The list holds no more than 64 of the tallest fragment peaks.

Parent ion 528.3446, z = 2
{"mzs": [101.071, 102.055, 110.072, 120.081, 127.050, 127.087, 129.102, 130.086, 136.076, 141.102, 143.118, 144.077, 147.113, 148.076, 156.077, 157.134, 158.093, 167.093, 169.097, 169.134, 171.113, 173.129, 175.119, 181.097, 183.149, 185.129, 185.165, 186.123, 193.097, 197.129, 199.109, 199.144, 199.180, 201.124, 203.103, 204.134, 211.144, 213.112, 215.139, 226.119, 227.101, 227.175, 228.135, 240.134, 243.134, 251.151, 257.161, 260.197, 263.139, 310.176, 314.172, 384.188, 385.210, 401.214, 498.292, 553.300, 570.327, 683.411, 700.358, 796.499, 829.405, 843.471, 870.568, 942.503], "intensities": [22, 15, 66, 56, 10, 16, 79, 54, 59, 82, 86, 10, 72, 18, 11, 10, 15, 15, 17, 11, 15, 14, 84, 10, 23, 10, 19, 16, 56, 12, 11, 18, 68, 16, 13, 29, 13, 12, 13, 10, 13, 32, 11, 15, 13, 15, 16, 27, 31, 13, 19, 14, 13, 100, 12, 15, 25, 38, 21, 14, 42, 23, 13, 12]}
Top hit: K[Carbamidomethyl]AELALLLK (prob. 70%) or [Carbamidomethyl]-KAELALLLK (prob. 15%)
The site of the modification is ambiguous.
Peak labels for the first candidate: 102.055 = E immonium; 129.102 = y1-H2O; 130.086 = y1-NH3; 147.113 = y1; 240.134 = b2-NH3; 257.161 = b2; 260.197 = y2; 553.300 = b5-NH3; 570.327 = b5; 683.411 = b6; 796.499 = b7; 870.568 = y8

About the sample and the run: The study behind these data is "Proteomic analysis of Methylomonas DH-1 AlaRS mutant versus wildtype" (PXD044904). Source species: Methylomonas sp. Sample conditions: strain: DH-1; material: cells; medium: nitrate mineral salts medium with 20% methane. Cleaved with trypsin. Acquisition: HCD on Q Exactive Plus.